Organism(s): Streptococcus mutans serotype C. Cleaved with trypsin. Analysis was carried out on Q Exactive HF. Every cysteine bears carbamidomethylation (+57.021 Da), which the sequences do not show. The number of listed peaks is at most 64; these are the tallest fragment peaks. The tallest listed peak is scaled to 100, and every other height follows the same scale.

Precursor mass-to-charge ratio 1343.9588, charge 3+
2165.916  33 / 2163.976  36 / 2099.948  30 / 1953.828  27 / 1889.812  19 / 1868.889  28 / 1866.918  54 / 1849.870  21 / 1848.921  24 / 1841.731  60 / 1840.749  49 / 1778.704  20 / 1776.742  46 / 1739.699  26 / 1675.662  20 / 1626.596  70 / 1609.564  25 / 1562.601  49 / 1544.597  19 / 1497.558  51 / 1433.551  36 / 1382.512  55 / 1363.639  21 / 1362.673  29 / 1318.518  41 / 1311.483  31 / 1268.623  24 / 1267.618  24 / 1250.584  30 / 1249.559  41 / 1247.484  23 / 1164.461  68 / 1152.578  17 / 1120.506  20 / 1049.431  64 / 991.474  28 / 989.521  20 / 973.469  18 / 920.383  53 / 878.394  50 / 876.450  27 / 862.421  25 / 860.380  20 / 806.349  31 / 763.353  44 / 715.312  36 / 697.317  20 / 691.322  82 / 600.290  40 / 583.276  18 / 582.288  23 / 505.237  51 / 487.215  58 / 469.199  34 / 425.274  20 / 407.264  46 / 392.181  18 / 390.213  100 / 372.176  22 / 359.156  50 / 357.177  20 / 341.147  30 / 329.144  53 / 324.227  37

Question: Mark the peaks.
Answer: 390.213 (y3), 505.237 (y4), 691.322 (y5), 806.349 (y6), 920.383 (y7), 1049.431 (y8), 1164.461 (y9), 1311.483 (y10), 1382.512 (y11), 1497.558 (y12), 1626.596 (y13), 1739.699 (y14), 1840.749 (y15), 1953.828 (y16), 2163.976 (y18), 359.156 (b4), 487.215 (b5), 600.290 (b6), 715.312 (b7), 878.394 (b8), 991.474 (b9), 1120.506 (b10), 1249.559 (b11), 1866.918 (b16), 1433.551 (y12-CH4SO), 1562.601 (y13-CH4SO), 1609.564 (y13-NH3), 1776.742 (y15-CH4SO), 1889.812 (y16-CH4SO), 2099.948 (y18-CH4SO), 341.147 (b4-H2O), 469.199 (b5-H2O), 582.288 (b6-H2O), 583.276 (b6-NH3), 697.317 (b7-H2O), 860.380 (b8-H2O), 973.469 (b9-H2O), 1848.921 (b16-H2O), 1849.870 (b16-NH3), 324.227 (internal-PII), 329.144 (internal-AEQ), 357.177 (internal-QID), 372.176 (internal-IEE), 392.181 (internal-IDY), 425.274 (internal-PIIT)

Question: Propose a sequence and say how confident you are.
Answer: SAAEQIDYIEELVNKYPIITIEDAM(+15.99)DENDWDGWK
P(correct): 99%
Alternatives: none found

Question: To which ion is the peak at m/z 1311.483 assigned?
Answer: Identity of m/z 1311.483: y10 - the last 10 residues (MDENDWDGWK), charge 1+.

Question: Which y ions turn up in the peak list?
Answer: y3, y4, y5, y6, y7, y8, y9, y10, y11, y12, y13, y14, y15, y16 and y18.

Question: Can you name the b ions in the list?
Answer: b4, b5, b6, b7, b8, b9, b10, b11 and b16.